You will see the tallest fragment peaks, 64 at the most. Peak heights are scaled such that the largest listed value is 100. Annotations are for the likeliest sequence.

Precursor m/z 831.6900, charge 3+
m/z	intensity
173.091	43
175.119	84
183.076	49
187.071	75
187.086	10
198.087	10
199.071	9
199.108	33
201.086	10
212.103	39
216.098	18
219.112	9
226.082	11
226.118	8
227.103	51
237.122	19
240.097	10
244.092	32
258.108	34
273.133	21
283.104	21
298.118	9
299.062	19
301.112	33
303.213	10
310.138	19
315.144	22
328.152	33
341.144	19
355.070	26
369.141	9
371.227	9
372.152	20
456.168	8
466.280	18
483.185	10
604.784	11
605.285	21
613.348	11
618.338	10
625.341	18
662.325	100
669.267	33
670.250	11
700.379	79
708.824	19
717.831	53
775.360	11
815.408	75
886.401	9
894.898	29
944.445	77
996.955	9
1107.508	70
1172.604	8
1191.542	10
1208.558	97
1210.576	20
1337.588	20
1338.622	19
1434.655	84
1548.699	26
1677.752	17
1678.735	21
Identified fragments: y1 at 175.119, y2 at 303.213, y3 at 466.280, y4 at 613.348, y5 at 700.379, y6 at 815.408, y7 at 944.445, y8 at 1107.508, y9 at 1208.558, y9^2 at 604.784, y10 at 1337.588, y11 at 1434.655, y11^2 at 717.831, y12 at 1548.699, y13 at 1677.752, b2 at 201.086, b3 at 258.108, y9-17 at 1191.542, y11-18^2 at 708.824, y14-17^2 at 894.898, b2-18 at 183.076, b3-18 at 240.097, b4-18 at 369.141, b5-18 at 483.185, b6-18 at 669.267, b6-17 at 670.250, a2 at 173.091, internal GE at 187.071, internal PE-28 at 199.108, internal NP at 212.103, internal EN-28 at 216.098, internal EN-18 at 226.082, internal PE at 227.103, internal EN at 244.092, internal GEN-18 at 283.104, internal GEN at 301.112, internal PET-18 at 310.138, internal WQ at 315.144, internal PET at 328.152, internal ENP at 341.144, internal QEN at 372.152, y9^2 isotope at 605.285
Proposed sequence: EAGENWQENPETYEDSFYKR isolated at M+1
Confidence in the match: 60%
Not ruled out: EAGENWQ[Deamidated]ENPETYEDSFYKR, probability 20%; EAGENWQEN[Deamidated]PETYEDSFYKR, probability 10%
From protein: Voltage-dependent calcium channel subunit alpha-2/delta-1 (CACNA2D1, P54289) | Neutral mass: 2492.048 Da (M+1 peak)

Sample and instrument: The specimen is from Homo sapiens. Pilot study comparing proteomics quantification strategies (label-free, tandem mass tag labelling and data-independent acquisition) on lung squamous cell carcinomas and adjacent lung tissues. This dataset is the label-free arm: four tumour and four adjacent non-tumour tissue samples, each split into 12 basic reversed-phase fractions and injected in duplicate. Conditions of this sample: material: lung tissue; clinical group: lung squamous cell carcinoma tumor; method: label-free LC-MS/MS, Q Exactive, basic reversed-phase fractionation; fraction: bRPLC fraction 01. Proteolysis: trypsin. Fragmentation type: HCD.